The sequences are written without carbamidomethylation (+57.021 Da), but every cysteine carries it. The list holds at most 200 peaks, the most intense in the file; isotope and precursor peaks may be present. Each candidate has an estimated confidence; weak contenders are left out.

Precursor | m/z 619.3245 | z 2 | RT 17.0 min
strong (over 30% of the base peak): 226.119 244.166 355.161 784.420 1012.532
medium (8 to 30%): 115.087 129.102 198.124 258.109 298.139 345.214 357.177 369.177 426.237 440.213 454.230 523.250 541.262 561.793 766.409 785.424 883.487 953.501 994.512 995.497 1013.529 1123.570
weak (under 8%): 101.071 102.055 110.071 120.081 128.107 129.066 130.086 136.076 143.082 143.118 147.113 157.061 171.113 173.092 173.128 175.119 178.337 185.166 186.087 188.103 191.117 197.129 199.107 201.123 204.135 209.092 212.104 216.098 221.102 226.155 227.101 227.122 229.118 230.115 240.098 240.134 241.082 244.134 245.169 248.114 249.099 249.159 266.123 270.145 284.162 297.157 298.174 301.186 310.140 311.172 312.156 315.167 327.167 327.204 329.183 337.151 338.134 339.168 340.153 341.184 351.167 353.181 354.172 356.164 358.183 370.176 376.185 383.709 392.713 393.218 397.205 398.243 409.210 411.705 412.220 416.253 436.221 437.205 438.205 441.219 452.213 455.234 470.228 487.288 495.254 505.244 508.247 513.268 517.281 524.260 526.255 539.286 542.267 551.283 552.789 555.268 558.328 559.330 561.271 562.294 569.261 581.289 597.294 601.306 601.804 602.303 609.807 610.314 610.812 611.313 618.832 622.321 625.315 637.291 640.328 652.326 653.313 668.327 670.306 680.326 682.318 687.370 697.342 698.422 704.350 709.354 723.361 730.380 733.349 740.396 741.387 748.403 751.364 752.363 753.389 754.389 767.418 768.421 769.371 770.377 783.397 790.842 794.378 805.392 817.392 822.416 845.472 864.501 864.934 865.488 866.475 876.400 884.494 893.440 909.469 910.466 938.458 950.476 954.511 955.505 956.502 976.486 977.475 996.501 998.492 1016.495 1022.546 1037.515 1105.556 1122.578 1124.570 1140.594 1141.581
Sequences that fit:
  PQEVPEAAATPK: near certain, 99%
PTMs: none; Chemical formula: C54H88N14O19; Calculated monoisotopic mass: 1236.6350 Da; Precursor mass error: -0.5 ppm; Share of listed intensity explained: 75%; Peptide ends: one end was not made by the enzyme
Explained peaks:
ion	m/z
Q immonium	101.07
E immonium	102.06
internal AA-CO	115.09
y(1)-H2O	129.10
y(1)-NH3	130.09
internal AA	143.08
y(1)	147.11
internal TP-CO	171.11
internal AT	173.09
internal VP	197.13
a(2)	198.12
internal TP	199.11
internal EV-CO	201.12
b(2)-NH3	209.09
b(2)	226.12
y(2)-H2O	226.16
internal PE	227.10
b(2) isotope	227.12
internal EV	229.12
internal QE-CO	230.12
internal QE-H2O	240.10
y(2)	244.17
y(2) isotope	245.17
internal QE	258.11
internal ATP	270.15
internal PEA	298.14
internal AAAT	315.17
a(3)	327.17
y(3)-H2O	327.20
b(3)-H2O	337.15
b(3)-NH3	338.13
internal QEV-H2O	339.17
internal AATP	341.18
y(3)	345.21
b(3)	355.16
b(3) isotope	356.16
internal QEV	357.18
internal QEV isotope	358.18
internal PEAA	369.18
y(8)-H2O++	383.71
y(8)++	392.71
y(8)++ isotope	393.22
y(4)-H2O	398.24
y(4)	416.25
a(4)	426.24
b(4)-H2O	436.22
b(4)-NH3	437.21
b(4)-NH3 isotope	438.21
internal PEAAA	440.21
internal PEAAA isotope	441.22
b(4)	454.23
b(4) isotope	455.23
y(5)	487.29
internal PEAAAT	541.26
internal PEAAAT isotope	542.27
b(5)	551.28
y(6)	558.33
y(6) isotope	559.33
y(11)-H2O++	561.79
y(11)-H2O++ isotope	562.29
prec-H2O++	610.31
prec-NH3++	610.81
prec-NH3++ isotope	611.31
b(6)	680.33
y(7)	687.37
b(7)-H2O	733.35
b(7)	751.36
b(7) isotope	752.36
y(8)-H2O	766.41
y(8)-H2O isotope	767.42
y(8)-H2O 2nd isotope	768.42
y(8)	784.42
y(8) isotope	785.42
y(9)	883.49
y(9) isotope	884.49
b(9)	893.44
y(10)-H2O	994.51
y(10)-NH3	995.50
y(10)-NH3 isotope	996.50
y(10)	1012.53
y(10) isotope	1013.53
y(11)-H2O	1122.58
y(11)-NH3	1123.57
y(11)-NH3 isotope	1124.57
y(11)	1140.59

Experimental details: The sample comes from Vibrio cholerae O1 biovar El Tor str. N16961. The sample: strain: N16961; material: membrane fraction; fraction: gel band 10. The digest was prepared with trypsin. Instrument used: Orbitrap Fusion Lumos.